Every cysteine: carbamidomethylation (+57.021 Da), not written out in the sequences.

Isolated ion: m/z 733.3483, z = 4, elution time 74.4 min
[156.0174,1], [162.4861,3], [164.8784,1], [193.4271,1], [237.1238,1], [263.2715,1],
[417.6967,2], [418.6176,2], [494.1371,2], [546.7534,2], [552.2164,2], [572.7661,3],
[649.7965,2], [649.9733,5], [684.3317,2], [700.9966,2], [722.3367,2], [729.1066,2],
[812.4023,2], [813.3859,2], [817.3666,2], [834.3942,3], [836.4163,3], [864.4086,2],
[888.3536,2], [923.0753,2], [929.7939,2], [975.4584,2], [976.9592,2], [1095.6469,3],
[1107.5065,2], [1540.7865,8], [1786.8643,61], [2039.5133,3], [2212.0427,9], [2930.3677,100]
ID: RNPTSQQIQRPSFMDYFDKQDSNK
Match confidence: 90%
Other possibilities: n/a
Mods: none
Calculated mass: 2929.3777 Da
Bonds covered: 8 of 23
Source protein: Serine/threonine-protein kinase 3 (stk3, A0A6P6RG86)
Protein positions: 385-408
Precursor neutral mass: 2929.364 Da
Assignments: 834.3942 is y7+, 417.6967 is y7++, 572.7661 is y9++, 684.3317 is b6+, 812.4023 is b7+, 1540.7865 is b13+, 836.4163 is b14++, 1786.8643 is b15+, 975.4584 is b16++, 2212.0427 is b18+, 817.3666 is y7-NH3+, 729.1066 is parent-NH3++++, 2930.3677 is parent+

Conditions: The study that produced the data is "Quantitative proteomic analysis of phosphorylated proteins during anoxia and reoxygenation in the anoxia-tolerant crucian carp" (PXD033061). The origin of the sample is Carassius carassius. Recorded for this sample: material: brain; extract: phosphopeptides (TiO2 enrichment). Cleaved with trypsin. Spectra from Q Exactive.